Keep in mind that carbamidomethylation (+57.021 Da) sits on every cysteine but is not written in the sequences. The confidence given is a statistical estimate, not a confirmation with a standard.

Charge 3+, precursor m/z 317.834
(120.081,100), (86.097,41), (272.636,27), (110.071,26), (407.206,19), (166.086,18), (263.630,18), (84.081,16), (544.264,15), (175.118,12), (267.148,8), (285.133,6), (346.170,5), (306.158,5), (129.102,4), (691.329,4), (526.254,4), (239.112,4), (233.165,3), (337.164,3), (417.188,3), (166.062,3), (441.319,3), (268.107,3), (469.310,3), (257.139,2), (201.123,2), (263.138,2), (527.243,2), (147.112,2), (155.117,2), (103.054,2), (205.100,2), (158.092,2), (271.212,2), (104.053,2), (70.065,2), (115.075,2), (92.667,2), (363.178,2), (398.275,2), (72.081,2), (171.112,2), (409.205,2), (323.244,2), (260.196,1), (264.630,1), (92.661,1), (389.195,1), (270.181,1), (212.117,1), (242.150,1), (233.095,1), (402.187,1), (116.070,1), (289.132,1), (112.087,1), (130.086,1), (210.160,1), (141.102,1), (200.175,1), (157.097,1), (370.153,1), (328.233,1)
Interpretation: LFFHTMR 99%
Intensity explained: 75%; Protein match: Transketolase (TKT, P29401); Location: 51-57; Species: Homo sapiens; Precursor neutral mass: 950.480 Da; Specificity: one end was not made by the enzyme; Residues the ladder does not order: L1-F2
Fragment assignments: 86.097 -> immonium L/I, 104.053 -> immonium M, 110.071 -> immonium H, 112.087 -> immonium R-NH3, 120.081 -> immonium F, 158.092 -> y1-NH3, 175.118 -> y1, 205.100 -> int TM-CO, 233.095 -> int TM, 233.165 -> a2, 239.112 -> int HT, 257.139 -> int FH-CO, 263.630 -> y4-H2O^2+, 272.636 -> y4^2+, 285.133 -> int FH, 289.132 -> y2-NH3, 306.158 -> y2, 337.164 -> y5-H2O^2+, 346.170 -> y5^2+, 370.153 -> int HTM, 389.195 -> y3-H2O, 407.206 -> y3, 526.254 -> y4-H2O, 527.243 -> y4-NH3, 544.264 -> y4, 691.329 -> y5

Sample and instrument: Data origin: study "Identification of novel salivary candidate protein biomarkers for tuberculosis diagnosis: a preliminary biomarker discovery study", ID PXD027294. The sample was sourced from Homo sapiens. Sample details: material: saliva. Digestion was done with trypsin. Acquisition: HCD on Q Exactive.